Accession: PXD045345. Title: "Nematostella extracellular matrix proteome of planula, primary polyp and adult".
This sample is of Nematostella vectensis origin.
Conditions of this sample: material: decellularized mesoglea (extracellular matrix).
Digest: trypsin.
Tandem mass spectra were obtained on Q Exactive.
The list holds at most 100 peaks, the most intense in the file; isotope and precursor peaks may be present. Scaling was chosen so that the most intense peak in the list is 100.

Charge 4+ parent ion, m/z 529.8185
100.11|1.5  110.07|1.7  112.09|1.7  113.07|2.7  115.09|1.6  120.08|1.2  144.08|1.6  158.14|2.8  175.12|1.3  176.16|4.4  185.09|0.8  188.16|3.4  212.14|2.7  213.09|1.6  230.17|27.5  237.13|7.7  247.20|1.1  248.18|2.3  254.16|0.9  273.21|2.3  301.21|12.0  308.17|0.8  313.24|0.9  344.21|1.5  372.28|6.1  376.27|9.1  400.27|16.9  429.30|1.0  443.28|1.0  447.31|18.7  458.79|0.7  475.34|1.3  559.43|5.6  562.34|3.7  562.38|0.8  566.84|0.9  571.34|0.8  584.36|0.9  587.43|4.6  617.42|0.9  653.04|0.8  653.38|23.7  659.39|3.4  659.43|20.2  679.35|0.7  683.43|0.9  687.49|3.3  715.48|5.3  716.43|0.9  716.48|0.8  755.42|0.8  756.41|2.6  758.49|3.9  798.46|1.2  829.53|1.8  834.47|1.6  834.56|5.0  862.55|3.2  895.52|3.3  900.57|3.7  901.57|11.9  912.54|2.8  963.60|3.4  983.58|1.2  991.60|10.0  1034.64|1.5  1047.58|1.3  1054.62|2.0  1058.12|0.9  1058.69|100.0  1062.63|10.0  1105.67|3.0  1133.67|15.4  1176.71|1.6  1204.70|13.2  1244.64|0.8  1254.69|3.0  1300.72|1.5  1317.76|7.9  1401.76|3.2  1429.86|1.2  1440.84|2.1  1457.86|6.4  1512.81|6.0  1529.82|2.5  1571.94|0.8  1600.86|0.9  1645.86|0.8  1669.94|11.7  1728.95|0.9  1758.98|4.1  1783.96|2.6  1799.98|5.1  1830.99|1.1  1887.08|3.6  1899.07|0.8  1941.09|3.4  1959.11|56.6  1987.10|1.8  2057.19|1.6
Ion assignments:
y1 +K(+229.16) 376.27
y2 +A 447.31
y3 +D 562.34
y4 +P 659.39
y6 +PR 912.54
y7 +A 983.58
y8 +A 1054.62
y10 +EA 1254.69
y11 +F 1401.76
y12 +Q 1529.82
b1 +(+229.16)-K(+229.16) 587.43
b2 +Q 715.48
b3 +F 862.55
b4 +E 991.60
b5 +A 1062.63
b6 +A 1133.67
b7 +A 1204.70
b9 +PR 1457.86
b11 +PD 1669.94
y2-H2O 429.30
y5-NH3 798.46
y6-NH3 895.52
y12-NH3 1512.81
y12-H2O++ 756.41
b9-NH3 1440.84
a1 559.43
a2 687.49
a3 834.56
a4 963.60
a5 1034.64
a6 1105.67
a7 1176.71
a9 1429.86
Imm-R-NH3 112.09
Imm-F 120.08
whole tag 230.17
b2 13C 716.48
Rank 1: (+229.16)-K(+229.16)QFEAAAPRPDAK(+229.16)
How sure: confident
Modified residues: a TMT 6/10/11-plex tag on the N-terminus, a TMT 6/10/11-plex tag on K1 and a TMT 6/10/11-plex tag on K13 | Mass error: +1.9 ppm | Matched intensity: 36% | Bonds covered: 11 of 12 | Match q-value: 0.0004 | Protein: VWFA domain-containing protein (NEMVEDRAFT_v1g207953, A7S7E3) | Residues: 8429-8441 | Stretches of unproven order: P8-R9